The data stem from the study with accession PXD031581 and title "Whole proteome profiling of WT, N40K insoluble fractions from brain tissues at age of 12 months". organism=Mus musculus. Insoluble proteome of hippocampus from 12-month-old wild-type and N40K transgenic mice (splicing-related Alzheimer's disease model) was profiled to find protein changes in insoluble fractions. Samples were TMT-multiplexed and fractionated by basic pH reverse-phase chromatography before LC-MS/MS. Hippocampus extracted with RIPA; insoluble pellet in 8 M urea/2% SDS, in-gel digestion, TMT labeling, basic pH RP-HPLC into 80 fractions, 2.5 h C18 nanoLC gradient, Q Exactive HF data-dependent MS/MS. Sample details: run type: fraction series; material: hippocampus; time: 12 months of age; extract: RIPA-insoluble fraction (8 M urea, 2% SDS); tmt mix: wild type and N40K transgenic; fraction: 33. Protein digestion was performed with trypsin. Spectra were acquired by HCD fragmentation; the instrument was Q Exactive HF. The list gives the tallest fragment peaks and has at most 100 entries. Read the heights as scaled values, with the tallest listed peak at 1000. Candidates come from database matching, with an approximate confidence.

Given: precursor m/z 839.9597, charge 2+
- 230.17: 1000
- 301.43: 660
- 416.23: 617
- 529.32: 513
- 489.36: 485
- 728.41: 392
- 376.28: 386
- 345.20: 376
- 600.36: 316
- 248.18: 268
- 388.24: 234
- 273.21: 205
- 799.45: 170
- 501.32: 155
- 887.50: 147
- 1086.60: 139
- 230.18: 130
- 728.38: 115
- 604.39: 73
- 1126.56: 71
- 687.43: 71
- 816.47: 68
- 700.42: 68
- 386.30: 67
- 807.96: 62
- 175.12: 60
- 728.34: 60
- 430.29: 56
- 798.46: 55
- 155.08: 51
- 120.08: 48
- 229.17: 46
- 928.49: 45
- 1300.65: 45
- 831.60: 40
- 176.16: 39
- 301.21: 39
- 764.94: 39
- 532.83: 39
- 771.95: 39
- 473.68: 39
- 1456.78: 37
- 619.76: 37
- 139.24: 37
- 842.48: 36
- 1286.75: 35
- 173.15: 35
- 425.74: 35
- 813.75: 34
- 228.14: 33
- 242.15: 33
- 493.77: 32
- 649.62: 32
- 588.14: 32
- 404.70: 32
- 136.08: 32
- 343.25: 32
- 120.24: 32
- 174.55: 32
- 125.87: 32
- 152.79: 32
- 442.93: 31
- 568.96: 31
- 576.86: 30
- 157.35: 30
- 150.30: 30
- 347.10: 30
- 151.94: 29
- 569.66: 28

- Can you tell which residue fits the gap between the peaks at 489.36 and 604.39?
  Delta = 115.03; match: aspartate (D) (residue mass 115.03).

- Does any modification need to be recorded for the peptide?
  Yes; a TMT 6/10/11-plex tag on the N-terminus, oxidation on M8 and a TMT 6/10/11-plex tag on K11.

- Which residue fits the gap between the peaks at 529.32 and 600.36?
  The residue mass of alanine (A) is 71.04, which matches the gap of 71.04.

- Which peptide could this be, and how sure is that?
  (tmt)-DAIAQAEM(ox)DLK(tmt) (high, 99%)

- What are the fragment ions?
  376.28: y1, 489.36: y2, 604.39: y3, 345.20: b1, 416.23: b2, 529.32: b3, 600.36: b4, 728.41: b5, 799.45: b6, 928.49: b7, 687.43: y4-CH4SO, 816.47: y5-CH4SO, 887.50: y6-CH4SO, 1086.60: y8-CH4SO, 1126.56: b9-CH4SO, 388.24: a2, 501.32: a3, 700.42: a5, 807.96: parent-CH4SO^2, 230.17: whole tag

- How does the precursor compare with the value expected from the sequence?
  The mass error is +2.1 ppm, as the calculated m/z is 839.9579.

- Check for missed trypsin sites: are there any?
  There are none.

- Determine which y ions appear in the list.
  y1, y2 and y3.

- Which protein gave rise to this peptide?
  Calcium uniporter protein, mitochondrial (Mcu, Q3UMR5), residues 321 to 331.